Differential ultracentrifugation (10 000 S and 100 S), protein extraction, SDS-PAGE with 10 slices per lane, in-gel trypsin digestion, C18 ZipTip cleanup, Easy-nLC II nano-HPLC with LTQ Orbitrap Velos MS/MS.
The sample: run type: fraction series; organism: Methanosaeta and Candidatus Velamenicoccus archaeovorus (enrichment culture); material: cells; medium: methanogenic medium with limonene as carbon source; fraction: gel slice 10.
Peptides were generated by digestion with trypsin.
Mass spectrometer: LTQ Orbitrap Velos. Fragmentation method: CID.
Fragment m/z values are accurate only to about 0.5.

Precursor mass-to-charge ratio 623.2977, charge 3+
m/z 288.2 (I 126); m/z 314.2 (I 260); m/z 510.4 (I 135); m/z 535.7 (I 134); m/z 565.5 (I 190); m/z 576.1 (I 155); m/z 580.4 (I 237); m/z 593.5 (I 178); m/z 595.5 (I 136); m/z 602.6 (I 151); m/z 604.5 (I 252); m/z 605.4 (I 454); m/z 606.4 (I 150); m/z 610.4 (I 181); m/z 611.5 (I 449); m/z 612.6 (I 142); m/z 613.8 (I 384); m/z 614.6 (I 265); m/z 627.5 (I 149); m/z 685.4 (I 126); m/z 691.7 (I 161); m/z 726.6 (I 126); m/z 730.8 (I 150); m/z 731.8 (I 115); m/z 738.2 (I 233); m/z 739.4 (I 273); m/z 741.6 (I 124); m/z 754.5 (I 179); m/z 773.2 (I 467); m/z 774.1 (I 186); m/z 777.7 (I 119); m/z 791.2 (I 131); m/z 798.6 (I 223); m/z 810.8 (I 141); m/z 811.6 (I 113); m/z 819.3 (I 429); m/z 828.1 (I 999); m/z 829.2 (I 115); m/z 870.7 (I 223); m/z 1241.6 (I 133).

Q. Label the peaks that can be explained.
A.
y2: 288.2
b9(2+): 535.7
y10(2+): 565.5
b5-18: 593.5
y5-17: 610.4
b5: 611.5
b5 13C: 612.6
y5: 627.5
b13(2+): 726.6
b6: 739.4
y6: 741.6
y13(2+): 754.5
b14(2+): 791.2
y7: 798.6
y14(2+): 828.1
b11: 1241.6

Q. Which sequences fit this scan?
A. NVFSYQSDEGNPLELR
Match confidence: very strong

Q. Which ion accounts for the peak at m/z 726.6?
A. m/z 726.6, ion b13(2+), the first 13 residues (NVFSYQSDEGNPL), charge 2+.

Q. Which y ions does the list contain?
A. y2, y5, y6, y7, y10, y13 and y14.

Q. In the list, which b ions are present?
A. b5, b6, b9, b11, b13 and b14.